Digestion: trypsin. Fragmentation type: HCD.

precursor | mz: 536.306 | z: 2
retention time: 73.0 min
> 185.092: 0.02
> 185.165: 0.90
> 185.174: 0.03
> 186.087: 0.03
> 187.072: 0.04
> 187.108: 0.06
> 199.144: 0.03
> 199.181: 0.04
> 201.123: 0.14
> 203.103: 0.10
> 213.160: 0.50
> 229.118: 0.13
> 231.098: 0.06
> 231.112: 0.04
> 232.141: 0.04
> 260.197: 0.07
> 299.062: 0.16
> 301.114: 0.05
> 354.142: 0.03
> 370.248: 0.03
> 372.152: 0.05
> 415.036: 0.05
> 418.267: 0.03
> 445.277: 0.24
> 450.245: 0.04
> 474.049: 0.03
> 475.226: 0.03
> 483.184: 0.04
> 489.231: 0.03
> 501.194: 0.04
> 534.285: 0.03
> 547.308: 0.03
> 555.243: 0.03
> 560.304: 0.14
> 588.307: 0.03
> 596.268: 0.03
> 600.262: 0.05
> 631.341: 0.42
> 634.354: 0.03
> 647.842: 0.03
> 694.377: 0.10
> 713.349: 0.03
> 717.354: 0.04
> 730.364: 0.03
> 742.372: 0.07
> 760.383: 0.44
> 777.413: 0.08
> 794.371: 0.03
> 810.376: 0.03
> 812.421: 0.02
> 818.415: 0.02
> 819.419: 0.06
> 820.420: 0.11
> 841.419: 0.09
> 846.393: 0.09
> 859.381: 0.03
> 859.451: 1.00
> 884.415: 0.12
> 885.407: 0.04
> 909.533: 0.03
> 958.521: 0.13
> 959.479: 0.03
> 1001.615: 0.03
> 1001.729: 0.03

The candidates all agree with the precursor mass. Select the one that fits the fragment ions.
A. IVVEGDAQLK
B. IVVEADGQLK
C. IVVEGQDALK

Candidate B. Totals of matched b and y ions: 7 for A, 9 for B and 7 for C.

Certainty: 0.99
Explained peaks:
y2: 260.197
y4: 445.277
y5: 560.304
y6: 631.341
y7: 760.383
y8: 859.451
y9: 958.521
b2: 213.160
b8: 812.421
y3-H2O: 370.248
y7-H2O: 742.372
a2: 185.165
internal GQ: 186.087
internal AD: 187.072
internal VV: 199.144
internal VE-CO: 201.123
internal VE: 229.118
internal DGQ: 301.114
internal ADGQ: 372.152
Further peaks fit a co-eluting peptide: ILEEIQDGR/2 at m/z 536.78, with y2 232.141, y4 475.226, y5 588.307, y6 717.354, y7 846.393, y8 959.479